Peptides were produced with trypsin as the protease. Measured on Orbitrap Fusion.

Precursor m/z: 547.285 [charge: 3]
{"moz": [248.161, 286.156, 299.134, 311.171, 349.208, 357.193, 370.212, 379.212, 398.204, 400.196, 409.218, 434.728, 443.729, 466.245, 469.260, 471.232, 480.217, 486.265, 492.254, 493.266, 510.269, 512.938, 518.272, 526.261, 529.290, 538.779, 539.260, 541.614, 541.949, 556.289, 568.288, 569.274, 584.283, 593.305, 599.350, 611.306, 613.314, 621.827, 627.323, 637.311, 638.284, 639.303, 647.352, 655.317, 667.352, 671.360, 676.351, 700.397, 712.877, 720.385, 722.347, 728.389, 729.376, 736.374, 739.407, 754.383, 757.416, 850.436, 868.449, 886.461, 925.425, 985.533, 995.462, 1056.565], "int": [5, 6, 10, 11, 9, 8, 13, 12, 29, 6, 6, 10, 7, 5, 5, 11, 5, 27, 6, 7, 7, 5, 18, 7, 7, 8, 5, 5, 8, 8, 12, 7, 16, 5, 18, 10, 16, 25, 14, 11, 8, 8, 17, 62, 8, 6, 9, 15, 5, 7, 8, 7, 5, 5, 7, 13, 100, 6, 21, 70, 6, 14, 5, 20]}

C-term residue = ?
Residue: lysine (K).

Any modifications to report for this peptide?
No, nothing to report.

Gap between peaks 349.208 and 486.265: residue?
The observed gap, 137.057, agrees with the residue mass of histidine (H), 137.059.

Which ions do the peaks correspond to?
248.161 = y2, 349.208 = y3, 486.265 = y4, 599.350 = y5, 700.397 = y6, 757.416 = y7, 379.212 = y7 2+, 886.461 = y8, 443.729 = y8 2+, 985.533 = y9, 493.266 = y9 2+, 1056.565 = y10, 621.827 = y11 2+, 671.360 = y12 2+, 728.389 = y13 2+, 518.272 = y14 3+, 299.134 = b3, 398.204 = b4, 584.283 = b5, 655.317 = b6, 754.383 = b7, 739.407 = y7-H2O, 370.212 = y7-H2O 2+, 868.449 = y8-H2O, 434.728 = y8-H2O 2+, 613.314 = y11-NH3 2+, 637.311 = b6-H2O, 638.284 = b6-NH3, 736.374 = b7-H2O, 556.289 = a5, 627.323 = a6, 541.614 = precursor-NH3 3+, 286.156 = internal-VW, 311.171 = internal-PNV, 357.193 = internal-VWA, 400.196 = internal-NVW, 409.218 = internal-GTLH, 471.232 = internal-NVWA, 568.288 = internal-PNVWA, 667.352 = internal-PNVWAV, 541.949 = precursor-NH3 3+ iso1

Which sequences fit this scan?
SPNVWAVEGTLHTTK (0.99)